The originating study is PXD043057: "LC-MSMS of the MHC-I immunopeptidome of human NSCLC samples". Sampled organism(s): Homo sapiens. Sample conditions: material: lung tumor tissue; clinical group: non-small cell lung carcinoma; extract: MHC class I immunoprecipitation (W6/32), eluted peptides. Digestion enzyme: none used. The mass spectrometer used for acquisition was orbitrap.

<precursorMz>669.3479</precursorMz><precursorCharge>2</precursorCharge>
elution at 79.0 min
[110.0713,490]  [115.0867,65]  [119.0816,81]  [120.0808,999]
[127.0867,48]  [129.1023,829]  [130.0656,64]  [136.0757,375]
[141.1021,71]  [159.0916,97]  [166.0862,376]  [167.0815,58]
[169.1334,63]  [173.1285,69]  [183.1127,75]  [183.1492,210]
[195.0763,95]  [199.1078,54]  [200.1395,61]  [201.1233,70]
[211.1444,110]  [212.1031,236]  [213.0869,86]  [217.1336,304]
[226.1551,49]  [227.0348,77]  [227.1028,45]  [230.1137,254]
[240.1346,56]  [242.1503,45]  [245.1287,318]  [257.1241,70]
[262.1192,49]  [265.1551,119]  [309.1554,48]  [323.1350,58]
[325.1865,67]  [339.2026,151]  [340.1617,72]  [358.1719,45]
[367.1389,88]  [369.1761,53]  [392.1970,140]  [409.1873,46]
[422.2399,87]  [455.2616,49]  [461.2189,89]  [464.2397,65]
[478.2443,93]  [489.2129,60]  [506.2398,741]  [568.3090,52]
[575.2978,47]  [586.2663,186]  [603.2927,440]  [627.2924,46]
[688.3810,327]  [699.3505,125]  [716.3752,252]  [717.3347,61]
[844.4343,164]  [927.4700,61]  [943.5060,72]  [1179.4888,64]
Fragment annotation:
166.0862  y1
265.1551  y2
245.1287  b2
392.1970  b3
506.2398  b4
603.2927  b5
716.3752  b6
844.4343  b7
489.2129  b4-NH3
586.2663  b5-NH3
699.3505  b6-NH3
927.4700  b8-H2O
217.1336  a2
478.2443  a4
575.2978  a5
688.3810  a6
183.1492  int PI-CO
211.1444  int PI
212.1031  int NP
230.1137  int QT
242.1503  int IQ
262.1192  int FN
325.1865  int NPI
339.2026  int PIQ
340.1617  int QTQ-H2O
358.1719  int QTQ
409.1873  int FFN
568.3090  int PIQTQ
120.0808  Imm-F
Plausible peptides: {"PFFNPIQTQVF": "99%"}
Formula: C66H92N14O16 | Protein's organism: Homo sapiens